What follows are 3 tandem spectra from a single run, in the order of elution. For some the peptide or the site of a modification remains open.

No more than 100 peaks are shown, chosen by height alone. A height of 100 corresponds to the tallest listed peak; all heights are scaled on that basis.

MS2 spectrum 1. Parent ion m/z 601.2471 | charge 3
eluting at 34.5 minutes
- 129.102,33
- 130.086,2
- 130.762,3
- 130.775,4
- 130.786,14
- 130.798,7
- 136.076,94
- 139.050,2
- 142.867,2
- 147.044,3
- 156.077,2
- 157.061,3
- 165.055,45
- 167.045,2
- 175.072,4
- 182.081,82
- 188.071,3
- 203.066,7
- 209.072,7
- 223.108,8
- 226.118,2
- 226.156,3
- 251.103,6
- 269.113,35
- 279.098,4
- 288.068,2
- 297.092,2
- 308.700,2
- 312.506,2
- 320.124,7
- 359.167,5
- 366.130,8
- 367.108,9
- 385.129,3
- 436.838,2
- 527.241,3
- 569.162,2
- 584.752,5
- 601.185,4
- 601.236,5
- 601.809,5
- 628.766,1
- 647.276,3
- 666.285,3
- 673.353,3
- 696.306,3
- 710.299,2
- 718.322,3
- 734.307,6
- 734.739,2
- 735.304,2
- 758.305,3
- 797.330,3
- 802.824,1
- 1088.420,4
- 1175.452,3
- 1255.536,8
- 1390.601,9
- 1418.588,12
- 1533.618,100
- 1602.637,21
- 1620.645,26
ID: SDRSSGGSYRDSYDSY
Posterior probability: 99%
Other possibilities: none close
Peak assignments: imm Y (136.076), a2 (175.072), y1 (182.081), b2 (203.066), y2-H2O (251.103), y2 (269.113), internal YD (279.098), b3 (359.167), y3-H2O (366.130), b10²⁺ (527.241), b11²⁺ (584.752), b7 (647.276), b8 (734.307), b8 iso1 (735.304), b14-H2O²⁺ (758.305), b12 (1255.536), a13 (1390.601), b13 (1418.588), b14 (1533.618), b15-H2O (1602.637), b15 (1620.645)

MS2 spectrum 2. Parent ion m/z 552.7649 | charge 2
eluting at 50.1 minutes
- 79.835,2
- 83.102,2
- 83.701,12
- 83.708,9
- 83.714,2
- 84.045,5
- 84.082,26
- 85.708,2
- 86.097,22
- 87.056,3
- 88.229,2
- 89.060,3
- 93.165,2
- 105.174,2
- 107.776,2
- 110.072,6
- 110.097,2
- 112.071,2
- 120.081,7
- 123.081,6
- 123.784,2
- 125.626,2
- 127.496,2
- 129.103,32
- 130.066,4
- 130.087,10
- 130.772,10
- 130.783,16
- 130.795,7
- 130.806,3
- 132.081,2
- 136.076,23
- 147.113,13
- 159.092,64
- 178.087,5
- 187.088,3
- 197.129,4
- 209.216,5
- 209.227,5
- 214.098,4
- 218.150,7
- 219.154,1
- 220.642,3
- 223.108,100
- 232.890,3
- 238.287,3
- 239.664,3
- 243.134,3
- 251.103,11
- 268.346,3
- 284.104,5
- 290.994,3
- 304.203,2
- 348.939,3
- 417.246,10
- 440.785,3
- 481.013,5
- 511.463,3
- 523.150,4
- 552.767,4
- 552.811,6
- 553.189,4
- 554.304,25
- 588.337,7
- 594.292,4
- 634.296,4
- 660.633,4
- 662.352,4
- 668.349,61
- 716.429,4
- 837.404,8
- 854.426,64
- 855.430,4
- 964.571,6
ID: SYWNHREL
Posterior probability: 35%
Other possibilities: none close
Peak assignments: imm E-H2O (84.045), imm L/I (86.097), imm N (87.056), imm H (110.072), imm Y (136.076), imm W (159.092), a2 (223.108), y2-H2O (243.134), b2 (251.103), y3 (417.246), precursor²⁺ (552.767), internal WNHR (594.292), y5 (668.349), y6-NH3 (837.404), y6 (854.426), y6 iso1 (855.430)

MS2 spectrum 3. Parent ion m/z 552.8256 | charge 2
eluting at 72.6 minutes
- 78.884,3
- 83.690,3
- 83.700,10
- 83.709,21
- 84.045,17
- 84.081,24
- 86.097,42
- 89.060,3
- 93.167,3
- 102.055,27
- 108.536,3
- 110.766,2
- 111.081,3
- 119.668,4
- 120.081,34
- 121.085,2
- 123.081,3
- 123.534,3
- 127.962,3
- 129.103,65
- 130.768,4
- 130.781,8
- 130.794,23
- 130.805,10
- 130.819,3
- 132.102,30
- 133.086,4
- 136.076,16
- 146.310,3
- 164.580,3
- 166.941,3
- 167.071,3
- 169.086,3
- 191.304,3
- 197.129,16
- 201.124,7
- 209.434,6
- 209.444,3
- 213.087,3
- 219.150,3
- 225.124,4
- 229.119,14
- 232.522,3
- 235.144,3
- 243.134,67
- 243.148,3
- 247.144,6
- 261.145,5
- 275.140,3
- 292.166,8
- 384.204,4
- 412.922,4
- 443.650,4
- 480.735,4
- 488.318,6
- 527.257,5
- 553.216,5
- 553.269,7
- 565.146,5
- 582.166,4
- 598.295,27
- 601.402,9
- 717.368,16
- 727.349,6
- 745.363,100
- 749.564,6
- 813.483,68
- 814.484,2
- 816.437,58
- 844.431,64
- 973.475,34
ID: KYPDIISRI
Posterior probability: 55%
Other possibilities: none close
Peak assignments: imm K-NH3 (84.081), imm L/I (86.097), y1 (132.102), imm Y (136.076), b2-NH3 (275.140), b2 (292.166), y4 (488.318), y5 (601.402), y7 (813.483), y7 iso1 (814.484)

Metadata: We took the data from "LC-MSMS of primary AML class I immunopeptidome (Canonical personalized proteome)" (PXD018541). The biological source of the sample is Homo sapiens. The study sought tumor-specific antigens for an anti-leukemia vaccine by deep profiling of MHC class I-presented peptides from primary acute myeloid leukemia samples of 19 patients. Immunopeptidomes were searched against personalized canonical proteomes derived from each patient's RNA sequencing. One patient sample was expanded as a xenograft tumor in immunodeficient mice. Sample details: material: leukemic blasts; clinical group: acute myeloid leukemia; extract: MHC class I peptides. The peptides went into the measurement without being digested by a protease. Acquisition instrument: Q Exactive HF.